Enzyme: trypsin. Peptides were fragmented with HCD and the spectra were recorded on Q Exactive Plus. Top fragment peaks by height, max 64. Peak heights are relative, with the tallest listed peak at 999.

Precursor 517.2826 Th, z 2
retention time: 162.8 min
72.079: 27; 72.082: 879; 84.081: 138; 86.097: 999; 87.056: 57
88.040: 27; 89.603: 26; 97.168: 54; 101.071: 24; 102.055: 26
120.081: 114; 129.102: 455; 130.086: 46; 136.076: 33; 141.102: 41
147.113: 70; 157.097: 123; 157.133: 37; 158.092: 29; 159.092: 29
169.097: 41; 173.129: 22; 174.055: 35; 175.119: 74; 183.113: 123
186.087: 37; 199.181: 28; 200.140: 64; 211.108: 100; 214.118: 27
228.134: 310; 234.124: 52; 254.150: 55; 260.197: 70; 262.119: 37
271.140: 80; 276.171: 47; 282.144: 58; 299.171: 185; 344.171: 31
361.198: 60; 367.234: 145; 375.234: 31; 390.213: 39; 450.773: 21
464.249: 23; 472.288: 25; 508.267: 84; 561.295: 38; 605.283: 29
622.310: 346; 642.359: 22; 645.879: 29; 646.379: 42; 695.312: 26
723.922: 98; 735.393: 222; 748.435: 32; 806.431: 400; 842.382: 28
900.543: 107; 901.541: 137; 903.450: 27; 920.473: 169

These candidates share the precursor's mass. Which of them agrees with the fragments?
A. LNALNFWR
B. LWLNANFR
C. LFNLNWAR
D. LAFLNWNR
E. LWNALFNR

A

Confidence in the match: 0.99
Fragment assignments:
86.097: imm L/I
87.056: imm N
120.081: imm F
158.092: y1-NH3
159.092: imm W
175.119: y1
186.087: int. NA
200.140: a2
211.108: b2-NH3
228.134: b2
234.124: int. NF-CO
262.119: int. NF
282.144: b3-NH3
299.171: b3
344.171: y2-NH3
361.198: y2
508.267: y3
605.283: y4-NH3
622.310: y4
735.393: y5
806.431: y6
903.450: y7-NH3
920.473: y7